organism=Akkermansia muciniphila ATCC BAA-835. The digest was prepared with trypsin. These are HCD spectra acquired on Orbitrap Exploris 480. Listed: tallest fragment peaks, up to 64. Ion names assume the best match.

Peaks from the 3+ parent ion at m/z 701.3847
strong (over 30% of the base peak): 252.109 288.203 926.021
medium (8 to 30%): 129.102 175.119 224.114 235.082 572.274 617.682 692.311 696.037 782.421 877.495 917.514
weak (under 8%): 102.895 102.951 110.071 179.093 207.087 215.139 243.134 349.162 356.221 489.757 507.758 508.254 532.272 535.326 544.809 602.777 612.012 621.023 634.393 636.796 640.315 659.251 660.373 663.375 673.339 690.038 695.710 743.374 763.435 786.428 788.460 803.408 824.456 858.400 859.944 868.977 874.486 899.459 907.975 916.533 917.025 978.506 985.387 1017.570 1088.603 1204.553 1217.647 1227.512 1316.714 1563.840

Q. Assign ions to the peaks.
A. 175.119 = y1 +R, 288.203 = y2 +I, 532.272 = y4 +ED, 660.373 = y5 +K, 788.460 = y6 +K, 1017.570 = y8 +TQ, 1088.603 = y9 +A, 544.809 = y9^2+, 1217.647 = y10 +E, 1316.714 = y11 +V, 877.495 = y15^2+, 926.021 = y16^2+ +P, 617.682 = y16^3+, 252.109 = b2 +NH, 349.162 = b3 +P, 673.339 = b6 +PLN, 786.428 = b7 +L, 907.975 = b16^2+, 868.977 = y15-NH3^2+, 917.025 = y16-H2O^2+, 917.514 = y16-NH3^2+, 235.082 = b2-NH3, 899.459 = b16-NH3^2+, 224.114 = a2, 695.710 = prec-NH3^3+, 535.326 = internal PPLNL, 634.393 = internal PPLNLV, 110.071 = immonium H

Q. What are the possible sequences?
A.
#1 NHPPLNLVEATQKKEDIR	very high, 99%